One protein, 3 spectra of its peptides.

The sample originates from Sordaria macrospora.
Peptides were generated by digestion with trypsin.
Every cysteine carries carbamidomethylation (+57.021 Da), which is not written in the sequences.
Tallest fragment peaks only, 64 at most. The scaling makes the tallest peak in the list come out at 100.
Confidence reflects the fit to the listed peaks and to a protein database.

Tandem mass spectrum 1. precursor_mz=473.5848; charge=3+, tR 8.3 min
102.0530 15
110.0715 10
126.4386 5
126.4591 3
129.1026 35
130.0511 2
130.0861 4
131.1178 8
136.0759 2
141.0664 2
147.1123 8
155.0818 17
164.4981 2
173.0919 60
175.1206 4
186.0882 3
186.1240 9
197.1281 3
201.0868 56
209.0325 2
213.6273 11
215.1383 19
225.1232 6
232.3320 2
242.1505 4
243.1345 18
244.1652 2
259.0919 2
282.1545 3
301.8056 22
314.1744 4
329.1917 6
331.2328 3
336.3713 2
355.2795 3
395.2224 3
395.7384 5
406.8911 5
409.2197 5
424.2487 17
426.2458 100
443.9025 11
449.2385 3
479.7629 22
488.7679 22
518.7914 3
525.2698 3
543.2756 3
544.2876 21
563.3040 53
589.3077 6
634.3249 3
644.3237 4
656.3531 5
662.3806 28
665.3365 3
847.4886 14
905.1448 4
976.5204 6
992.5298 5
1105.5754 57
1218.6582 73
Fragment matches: H immonium = 110.0715, int PG = 155.0818, a2 = 173.0919, y1 = 175.1206, int GK = 186.1240, b2 = 201.0868, y4^2 = 213.6273, int EL-CO = 215.1383, int EL-H2O = 225.1232, int EL = 243.1345, int EE = 259.0919, y5^2 = 282.1545, b3 = 314.1744, y3 = 329.1917, y7^2 = 395.7384, y11^3 = 406.8911, y4-NH3 = 409.2197, y8^2 = 424.2487, y4 = 426.2458, y9-H2O^2 = 479.7629, y9^2 = 488.7679, y10-H2O^2 = 544.2876, y5 = 563.3040, y6 = 662.3806, y12-H2O^2 = 665.3365, y8 = 847.4886, y9 = 976.5204, y10 = 1105.5754, y11 = 1218.6582
Sequences that fit:
1. AELEEGKVHPGPR - 99%

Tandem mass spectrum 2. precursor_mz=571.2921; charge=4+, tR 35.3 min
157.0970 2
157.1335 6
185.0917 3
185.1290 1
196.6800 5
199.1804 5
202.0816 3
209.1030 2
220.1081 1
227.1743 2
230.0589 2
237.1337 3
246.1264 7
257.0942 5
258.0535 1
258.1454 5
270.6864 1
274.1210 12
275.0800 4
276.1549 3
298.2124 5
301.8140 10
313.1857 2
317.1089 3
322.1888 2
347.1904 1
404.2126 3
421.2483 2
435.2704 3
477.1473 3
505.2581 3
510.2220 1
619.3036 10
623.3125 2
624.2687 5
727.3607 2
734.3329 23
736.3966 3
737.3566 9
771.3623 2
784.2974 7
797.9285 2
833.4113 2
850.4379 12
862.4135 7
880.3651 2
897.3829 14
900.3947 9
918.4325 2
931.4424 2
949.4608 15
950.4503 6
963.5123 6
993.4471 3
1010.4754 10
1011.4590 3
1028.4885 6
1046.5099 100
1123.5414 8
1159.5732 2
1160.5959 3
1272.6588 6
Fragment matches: int PS-CO = 157.0970, int AI-CO = 157.1335, int PS = 185.0917, int AI = 185.1290, int IL-CO = 199.1804, int NS = 202.0816, int HA = 209.1030, int IL = 227.1743, int VH = 237.1337, a2 = 246.1264, y2-H2O = 258.1454, b2 = 274.1210, int CN = 275.0800, y2 = 276.1549, int AIL = 298.2124, int PSK = 313.1857, int NSD = 317.1089, int HAI = 322.1888, y3 = 347.1904, y4 = 404.2126, int HAIL = 435.2704, y5 = 505.2581, y6 = 619.3036, y7 = 734.3329, y8 = 862.4135, b8-NH3 = 880.3651, b8 = 897.3829, y9-H2O = 931.4424, y9 = 949.4608, b9-NH3 = 993.4471, b9 = 1010.4754, y10-H2O = 1028.4885, y10 = 1046.5099, b10 = 1123.5414, y11 = 1159.5732, y12 = 1272.6588
Sequences that fit:
1. LCNSDVHAILLPSKDNTGAEK - 99%

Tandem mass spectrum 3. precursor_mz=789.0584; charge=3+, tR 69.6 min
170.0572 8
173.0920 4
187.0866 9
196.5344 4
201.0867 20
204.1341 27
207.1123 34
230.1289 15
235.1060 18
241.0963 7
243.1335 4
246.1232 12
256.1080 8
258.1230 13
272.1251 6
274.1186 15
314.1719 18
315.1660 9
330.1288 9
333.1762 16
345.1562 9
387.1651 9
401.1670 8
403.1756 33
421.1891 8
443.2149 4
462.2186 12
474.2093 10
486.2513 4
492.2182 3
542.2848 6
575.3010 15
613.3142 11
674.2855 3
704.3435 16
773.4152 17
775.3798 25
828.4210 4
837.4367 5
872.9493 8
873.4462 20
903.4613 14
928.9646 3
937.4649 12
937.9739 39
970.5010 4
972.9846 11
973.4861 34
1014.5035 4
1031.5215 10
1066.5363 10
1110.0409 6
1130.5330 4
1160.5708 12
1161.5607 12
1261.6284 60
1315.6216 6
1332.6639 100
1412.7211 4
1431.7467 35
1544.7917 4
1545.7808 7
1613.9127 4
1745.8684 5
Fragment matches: int AT = 173.0920, int AE = 201.0867, y2 = 204.1341, a2 = 207.1123, int WA-CO = 230.1289, b2 = 235.1060, int EL = 243.1335, int SW-CO = 246.1232, int SW-H2O = 256.1080, int WA = 258.1230, int AEA = 272.1251, int SW = 274.1186, int AEL = 314.1719, y3-H2O = 315.1660, int EAE = 330.1288, y3 = 333.1762, int SWA = 345.1562, int WAE = 387.1651, int AEAE = 401.1670, b3-H2O = 403.1756, b3 = 421.1891, int EAEL = 443.2149, y4 = 462.2186, b4-H2O = 474.2093, b4 = 492.2182, y5 = 575.3010, b6-H2O = 674.2855, y6 = 704.3435, y7 = 775.3798, y15-H2O^2 = 828.4210, y15^2 = 837.4367, y16^2 = 872.9493, y8 = 903.4613, y17-NH3^2 = 928.9646, y17^2 = 937.4649, y18^2 = 972.9846, y9-NH3 = 1014.5035, y9 = 1031.5215, b20^2 = 1110.0409, y10 = 1160.5708, y11 = 1261.6284, y12-NH3 = 1315.6216, y12 = 1332.6639, y13 = 1431.7467, y14 = 1544.7917
Sequences that fit:
1. FSWAEAELVATEQKAELEEGK - 99%

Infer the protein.
Uncharacterized protein (SMACR_06385, A0A8S8ZIQ0).

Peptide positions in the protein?
LCNSDVHAILLPSKDNTGAEK (79-99), FSWAEAELVATEQKAELEEGK (374-394), AELEEGKVHPGPR (388-400).

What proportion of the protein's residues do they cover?
The covered part amounts to 48 of 446 residues (11%).